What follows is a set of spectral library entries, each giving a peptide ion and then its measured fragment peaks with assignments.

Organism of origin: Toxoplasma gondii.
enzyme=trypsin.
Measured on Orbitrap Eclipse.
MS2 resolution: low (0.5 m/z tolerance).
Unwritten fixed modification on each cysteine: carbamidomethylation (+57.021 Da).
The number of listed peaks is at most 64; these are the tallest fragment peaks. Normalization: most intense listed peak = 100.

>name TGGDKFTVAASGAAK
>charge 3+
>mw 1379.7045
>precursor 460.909
Peak m/z,rel. int.,assignment
110.1,18,
120.0,26,Imm-F
129.1,66,y1-H2O
130.1,20,
143.1,41,
147.2,35,y1
159.1,23,b2
173.2,15,
175.1,28,
185.2,55,
201.1,14,
213.1,14,
215.1,19,
216.1,29,b3
218.2,27,y2
253.6,14,
259.1,22,
260.2,13,
287.2,26,
291.2,13,
329.3,23,
343.3,13,
346.3,19,y4
348.0,22,
350.9,14,
358.2,20,
372.0,16,
373.2,17,
375.8,19,
404.1,20,
407.3,14,
417.8,24,
430.3,15,
433.3,49,y5
434.2,27,
443.3,27,
446.3,32,
447.3,18,
486.4,15,
487.2,15,
504.2,44,y6
543.3,16,
561.3,14,
575.4,100,y7
576.4,33,y7 isotope
588.3,21,b6-H2O
606.4,17,b6
618.3,22,b14 2+
620.4,13,
635.4,25,
641.0,13,
644.3,14,
650.4,15,
660.4,13,
672.5,14,
674.4,17,y8
677.5,13,
680.0,15,
689.4,24,
707.4,25,b7
708.4,58,
749.4,16,
806.7,14,
877.6,13,
END
Reliability: 99%

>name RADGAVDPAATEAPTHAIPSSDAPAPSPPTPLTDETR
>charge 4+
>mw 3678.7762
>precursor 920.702
Peak m/z,rel. int.,assignment
169.1,7,
185.1,5,
343.3,7,b3
380.3,6,
387.2,6,
416.3,7,y7 2+
510.3,6,
555.4,5,
564.1,100,y10 2+
565.0,25,
607.4,5,y11 2+
626.4,6,
656.1,26,y12 2+
656.9,12,
685.4,30,b7
686.4,14,b7 isotope
740.4,10,
766.9,7,
781.2,9,
782.1,5,
811.5,5,
816.4,10,b17 2+
817.2,16,
818.1,7,
831.5,14,y7
832.5,8,y7 isotope
853.7,5,
859.6,8,
873.3,58,b18 2+
874.1,17,
886.5,5,
893.7,5,
911.9,11,
912.8,7,
914.6,10,y8-H2O
915.4,10,
916.5,7,
977.6,5,
1029.7,14,y9
1030.8,8,y9 isotope
1065.9,8,
1066.8,25,
1101.9,39,b23 2+
1102.7,32,
1103.7,5,
1126.7,21,y10
1127.7,17,y10 isotope
1128.7,8,
1150.5,5,
1154.7,5,b12
1171.9,6,
1185.9,42,b25 2+
1186.6,9,
1187.2,11,
1213.7,6,y11
1225.7,5,b13
1269.0,7,
1278.8,5,
1310.7,31,y12
1311.7,29,y12 isotope
1312.8,33,
1313.7,25,
1314.8,10,
1479.9,5,
END
Reliability: 99%

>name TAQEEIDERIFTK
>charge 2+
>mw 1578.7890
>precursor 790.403
Peak m/z,rel. int.,assignment
101.1,40,
120.1,29,Imm-F
129.2,56,y1-H2O
130.1,21,
145.1,29,a2
147.1,49,y1
173.1,44,b2
183.1,27,
204.2,28,
258.1,30,
351.2,26,
387.2,24,
395.3,22,y3
446.2,23,
508.5,21,y4
543.4,33,
559.3,29,b5
560.3,22,
571.6,21,
576.4,30,
582.5,22,
631.9,27,
640.6,25,y10 2+
648.4,25,
664.5,23,y5
672.4,24,b6
677.3,22,
678.5,31,
679.3,30,
680.4,23,
681.4,26,
687.2,37,
695.6,65,
696.7,52,
699.7,22,
704.5,74,y11 2+
705.6,21,
719.5,68,
720.1,53,
739.9,37,y12 2+
743.3,33,
747.6,28,
758.5,26,
759.5,24,
760.7,31,
772.7,24,
773.6,41,
774.7,22,
775.6,32,
781.7,78,p-H2O 2+
782.5,38,
793.5,52,y6
794.6,48,
796.5,22,
908.6,70,y7
909.5,24,y7 isotope
925.4,25,
1021.6,40,y8
1022.6,100,
1150.7,43,y9
1151.6,28,y9 isotope
1279.7,51,y10
1280.8,56,
1354.8,35,
END
Reliability: 99%